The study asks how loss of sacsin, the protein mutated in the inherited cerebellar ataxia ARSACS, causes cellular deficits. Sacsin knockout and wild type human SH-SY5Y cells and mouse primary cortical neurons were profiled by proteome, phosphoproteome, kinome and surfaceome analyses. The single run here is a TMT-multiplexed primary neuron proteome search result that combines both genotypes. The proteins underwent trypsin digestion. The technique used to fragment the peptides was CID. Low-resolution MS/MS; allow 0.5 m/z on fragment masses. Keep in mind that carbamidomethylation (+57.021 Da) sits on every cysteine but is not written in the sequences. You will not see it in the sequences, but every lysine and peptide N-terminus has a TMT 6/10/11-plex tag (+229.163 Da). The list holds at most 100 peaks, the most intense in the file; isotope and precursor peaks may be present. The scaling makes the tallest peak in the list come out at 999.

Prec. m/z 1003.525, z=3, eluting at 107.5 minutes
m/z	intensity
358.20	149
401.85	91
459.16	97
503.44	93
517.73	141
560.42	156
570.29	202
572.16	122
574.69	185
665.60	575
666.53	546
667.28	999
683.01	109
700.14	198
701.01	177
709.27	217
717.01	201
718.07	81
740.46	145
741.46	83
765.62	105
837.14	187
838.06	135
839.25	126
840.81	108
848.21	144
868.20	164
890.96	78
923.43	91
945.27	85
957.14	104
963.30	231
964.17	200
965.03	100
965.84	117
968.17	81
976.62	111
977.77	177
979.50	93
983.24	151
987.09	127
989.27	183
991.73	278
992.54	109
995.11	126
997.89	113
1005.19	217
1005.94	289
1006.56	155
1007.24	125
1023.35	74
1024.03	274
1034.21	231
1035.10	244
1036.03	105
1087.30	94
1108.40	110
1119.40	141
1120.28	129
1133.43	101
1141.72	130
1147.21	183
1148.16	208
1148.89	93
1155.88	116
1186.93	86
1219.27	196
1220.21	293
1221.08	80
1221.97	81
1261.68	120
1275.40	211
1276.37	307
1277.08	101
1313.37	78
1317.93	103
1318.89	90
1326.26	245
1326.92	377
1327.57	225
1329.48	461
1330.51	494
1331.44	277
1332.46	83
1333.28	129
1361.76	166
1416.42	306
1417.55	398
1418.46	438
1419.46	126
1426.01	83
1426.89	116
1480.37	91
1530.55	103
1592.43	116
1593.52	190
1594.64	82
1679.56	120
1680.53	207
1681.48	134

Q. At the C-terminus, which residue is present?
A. R = arginine.

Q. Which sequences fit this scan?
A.
1) QPDFMDALQGFLSPLNPAHQLGNLR (0.99)

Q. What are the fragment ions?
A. 358.20 (b1); 401.85 (y3); 459.16 (y4); 572.16 (y5); 665.60 (y12^2); 700.14 (y6); 717.01 (b4); 718.07 (b4+i); 837.14 (y7); 848.21 (b5); 945.27 (b15^2 or b6-18); 963.30 (b6); 1023.35 (y19^2); 1034.21 (b7); 1119.40 (y10); 1147.21 (b8); 1220.21 (y22^2); 1275.40 (b9 or b21^2); 1326.26 (y24^2); 1329.48 (y12); 1416.42 (y13); 1417.55 (b24^2); 1592.43 (b12); 1679.56 (b13)

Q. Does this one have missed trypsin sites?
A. No site was missed.

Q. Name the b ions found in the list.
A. b1, b4, b5, b6, b7, b8, b12, b13 and b24.

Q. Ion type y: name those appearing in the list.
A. y3, y4, y5, y6, y7, y10, y12, y13, y19, y22 and y24.